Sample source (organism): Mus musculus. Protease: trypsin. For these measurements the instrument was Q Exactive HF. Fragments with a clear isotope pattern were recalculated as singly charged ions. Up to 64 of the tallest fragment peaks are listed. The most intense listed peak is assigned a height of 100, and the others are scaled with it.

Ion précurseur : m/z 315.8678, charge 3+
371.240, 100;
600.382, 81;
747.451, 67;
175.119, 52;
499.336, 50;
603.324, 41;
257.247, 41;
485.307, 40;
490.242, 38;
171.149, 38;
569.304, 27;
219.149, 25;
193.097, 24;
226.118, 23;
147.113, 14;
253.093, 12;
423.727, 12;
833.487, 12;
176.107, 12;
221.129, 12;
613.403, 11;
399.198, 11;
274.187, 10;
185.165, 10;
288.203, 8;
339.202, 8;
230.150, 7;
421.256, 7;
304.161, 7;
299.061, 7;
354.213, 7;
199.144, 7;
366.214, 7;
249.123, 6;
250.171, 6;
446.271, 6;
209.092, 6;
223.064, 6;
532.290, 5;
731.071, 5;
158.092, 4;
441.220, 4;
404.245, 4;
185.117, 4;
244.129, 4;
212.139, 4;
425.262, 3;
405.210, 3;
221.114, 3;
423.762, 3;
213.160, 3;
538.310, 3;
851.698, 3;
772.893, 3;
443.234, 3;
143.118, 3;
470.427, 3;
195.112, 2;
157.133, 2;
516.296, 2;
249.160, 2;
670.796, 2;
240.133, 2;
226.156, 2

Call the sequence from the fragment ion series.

The neutral mass of the precursor (m/z 315.8678, 3+) is 944.582 Da.

y series, read from the C-terminus, starting from water plus a proton (19.018):
y1 175.119: +156.101 = R
y2 274.187: +99.068 = V
y3 371.240: +97.053 = P
y4 499.336: +128.096 = K
y5 600.382: +101.046 = T
y6 747.451: +147.069 = F
Intact peptide (MH+) less the final y ion: 198.14 = tentatively V + V

Partial sequence: [198.14]FTKPVR.

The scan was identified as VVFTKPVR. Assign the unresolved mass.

198.14 = VV (calculated 198.137)
The whole peptide comes to 944.581 Da, against 944.582 measured.

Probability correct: 99%
Fragment annotation: 371.24 [y3]; 600.38 [y5]; 747.45 [y6]; 175.12 [y1]; 499.34 [y4]; 171.15 [a2]; 221.13 [internal FT-CO]; 274.19 [y2]; 230.15 [internal TK]; 354.21 [y3-NH3]; 199.14 [b2]; 249.12 [internal FT]; 250.17 [y4++]; 158.09 [y1-NH3]; 212.14 [internal TK-H2O]; 423.76 [y7++]; 226.16 [internal KP]